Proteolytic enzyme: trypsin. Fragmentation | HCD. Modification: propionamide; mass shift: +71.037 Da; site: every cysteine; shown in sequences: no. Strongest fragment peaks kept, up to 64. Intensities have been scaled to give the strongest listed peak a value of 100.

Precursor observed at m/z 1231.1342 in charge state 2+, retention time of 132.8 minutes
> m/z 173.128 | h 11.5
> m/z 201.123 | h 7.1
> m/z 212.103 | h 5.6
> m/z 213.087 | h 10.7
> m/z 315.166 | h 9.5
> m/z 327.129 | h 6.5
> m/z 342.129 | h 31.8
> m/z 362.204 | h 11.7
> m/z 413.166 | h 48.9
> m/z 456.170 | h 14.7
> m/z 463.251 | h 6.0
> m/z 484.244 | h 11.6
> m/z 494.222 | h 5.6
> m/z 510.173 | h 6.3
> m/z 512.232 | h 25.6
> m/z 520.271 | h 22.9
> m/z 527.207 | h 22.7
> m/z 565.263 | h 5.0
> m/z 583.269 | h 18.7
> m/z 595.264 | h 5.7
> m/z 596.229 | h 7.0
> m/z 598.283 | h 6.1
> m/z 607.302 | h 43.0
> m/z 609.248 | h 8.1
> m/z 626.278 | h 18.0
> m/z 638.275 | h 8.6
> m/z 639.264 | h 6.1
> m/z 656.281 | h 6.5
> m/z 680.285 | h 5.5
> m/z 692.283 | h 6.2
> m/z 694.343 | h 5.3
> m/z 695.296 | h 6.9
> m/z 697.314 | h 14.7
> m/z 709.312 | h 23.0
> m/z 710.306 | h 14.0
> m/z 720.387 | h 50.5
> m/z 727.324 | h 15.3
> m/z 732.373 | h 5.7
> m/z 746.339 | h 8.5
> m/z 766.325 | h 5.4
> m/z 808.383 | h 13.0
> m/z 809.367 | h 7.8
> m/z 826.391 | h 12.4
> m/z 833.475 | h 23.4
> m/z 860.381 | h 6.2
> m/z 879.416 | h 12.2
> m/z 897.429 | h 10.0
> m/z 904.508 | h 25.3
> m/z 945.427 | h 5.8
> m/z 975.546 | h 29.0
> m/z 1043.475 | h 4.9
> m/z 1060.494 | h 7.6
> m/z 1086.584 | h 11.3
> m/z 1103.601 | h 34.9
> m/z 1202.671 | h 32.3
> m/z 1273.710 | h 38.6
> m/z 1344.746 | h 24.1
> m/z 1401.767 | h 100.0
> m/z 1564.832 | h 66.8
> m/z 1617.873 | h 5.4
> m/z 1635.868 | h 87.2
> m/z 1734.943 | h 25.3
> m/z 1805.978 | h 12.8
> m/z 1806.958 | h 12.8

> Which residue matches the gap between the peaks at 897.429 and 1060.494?
The gap equals 163.065 and corresponds to tyrosine (Y), which has a residue mass of 163.063.

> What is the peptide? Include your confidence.
SINPDEAVAYGAAVQAAILSGTGSAK
Estimated probability: 99%
Alternative assignments: none in contention

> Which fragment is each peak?
1401.767 = y_16, 1635.868 = y_18, 1564.832 = y_17, 720.387 = y_8, 413.166 = internal PDEA, 607.302 = y_7, 1273.710 = y_14, 1103.601 = y_12, 1202.671 = y_13, 342.129 = internal PDE, 975.546 = y_11, 512.232 = internal PDEAV, 904.508 = y_10, 1734.943 = y_19, 1344.746 = y_15, 833.475 = y_9, 709.312 = b_7-18, 520.271 = y_6, 583.269 = internal PDEAVA, 727.324 = b_7, 456.170 = internal NPDE, 808.383 = b_8-18, 1805.978 = y_20, 826.391 = b_8, 879.416 = b_9-18, 362.204 = y_4, 173.128 = a_2, 1086.584 = y_12-17, 213.087 = internal PD, 897.429 = b_9, 315.166 = b_3, 638.275 = b_6-18, 809.367 = b_8-17, 1060.494 = b_10, 201.123 = b_2, 327.129 = internal NPD, 656.281 = b_6, 639.264 = b_6-17, 463.251 = y_5, 212.103 = internal NP, 1043.475 = b_10-17

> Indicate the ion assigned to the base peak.
m/z 1401.767 represents y_16, namely the last 16 residues (GAAVQAAILSGTGSAK), charge 1+.